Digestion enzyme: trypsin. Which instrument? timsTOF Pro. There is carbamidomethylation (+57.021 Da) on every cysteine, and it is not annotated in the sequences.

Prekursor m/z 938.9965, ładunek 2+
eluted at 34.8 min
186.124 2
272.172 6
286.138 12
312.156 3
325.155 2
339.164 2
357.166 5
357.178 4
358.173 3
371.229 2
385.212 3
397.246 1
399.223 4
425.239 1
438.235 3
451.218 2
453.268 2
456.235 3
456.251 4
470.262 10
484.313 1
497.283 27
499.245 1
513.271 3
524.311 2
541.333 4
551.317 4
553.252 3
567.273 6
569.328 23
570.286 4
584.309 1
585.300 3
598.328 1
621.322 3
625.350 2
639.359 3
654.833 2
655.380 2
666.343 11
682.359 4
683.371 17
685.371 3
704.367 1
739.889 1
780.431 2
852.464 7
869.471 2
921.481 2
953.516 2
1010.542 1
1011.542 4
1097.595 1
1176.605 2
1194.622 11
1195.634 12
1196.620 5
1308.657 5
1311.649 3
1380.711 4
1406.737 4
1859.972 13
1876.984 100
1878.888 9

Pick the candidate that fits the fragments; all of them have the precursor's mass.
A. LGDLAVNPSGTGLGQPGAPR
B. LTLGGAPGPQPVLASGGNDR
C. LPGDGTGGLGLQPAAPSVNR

A
Looking at matched b and y ions, we get 20 for A, 0 for B and 0 for C.

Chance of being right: 99%
Ion assignments: 272.172 y2; 286.138 b3; 357.178 GDLA internal; 371.229 a4; 399.223 b4; 470.262 b5; 497.283 y5; 541.333 a6; 551.317 b6-H2O; 569.328 b6; 625.350 y6; 654.833 y14++; 655.380 a7; 666.343 b7-NH3; 682.359 y7; 683.371 b7; 704.367 y15++; 739.889 y16++; 780.431 b8; 852.464 y9; 953.516 y10; 1010.542 y11; 1176.605 y13-H2O; 1194.622 y13; 1195.634 b13; 1308.657 y14; 1380.711 b15; 1876.984 prec